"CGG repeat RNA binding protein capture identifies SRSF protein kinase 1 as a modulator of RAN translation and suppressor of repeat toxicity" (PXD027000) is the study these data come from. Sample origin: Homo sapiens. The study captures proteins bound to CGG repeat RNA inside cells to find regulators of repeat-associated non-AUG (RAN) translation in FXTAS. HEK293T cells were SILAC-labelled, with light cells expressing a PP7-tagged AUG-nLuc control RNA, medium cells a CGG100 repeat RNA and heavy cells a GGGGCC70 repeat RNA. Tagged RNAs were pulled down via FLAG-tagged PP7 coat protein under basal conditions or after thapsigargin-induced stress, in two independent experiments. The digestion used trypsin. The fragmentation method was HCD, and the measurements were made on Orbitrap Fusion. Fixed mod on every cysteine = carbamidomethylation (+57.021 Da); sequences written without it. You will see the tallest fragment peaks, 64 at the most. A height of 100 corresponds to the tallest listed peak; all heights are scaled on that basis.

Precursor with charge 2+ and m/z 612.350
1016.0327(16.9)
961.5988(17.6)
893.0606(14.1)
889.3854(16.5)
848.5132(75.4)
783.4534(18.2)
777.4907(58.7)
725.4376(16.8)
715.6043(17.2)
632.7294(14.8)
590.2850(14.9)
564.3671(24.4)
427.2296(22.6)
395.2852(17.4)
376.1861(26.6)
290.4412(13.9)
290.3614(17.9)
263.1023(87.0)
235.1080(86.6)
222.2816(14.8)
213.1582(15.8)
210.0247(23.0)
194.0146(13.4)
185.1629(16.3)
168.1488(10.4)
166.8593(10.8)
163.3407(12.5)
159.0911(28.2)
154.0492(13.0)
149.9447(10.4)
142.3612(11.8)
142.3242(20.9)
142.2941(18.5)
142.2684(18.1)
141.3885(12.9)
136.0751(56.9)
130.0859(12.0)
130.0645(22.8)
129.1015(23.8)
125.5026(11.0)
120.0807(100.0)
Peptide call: DFLAGGVAAAISK[+4.0251] (confidence 75%)
Labelled peaks:
120.0807	imm F
263.1023	b2+
235.1080	a2+
848.5132	y10+
376.1861	b3+
564.3671	y6+
961.5988	y11+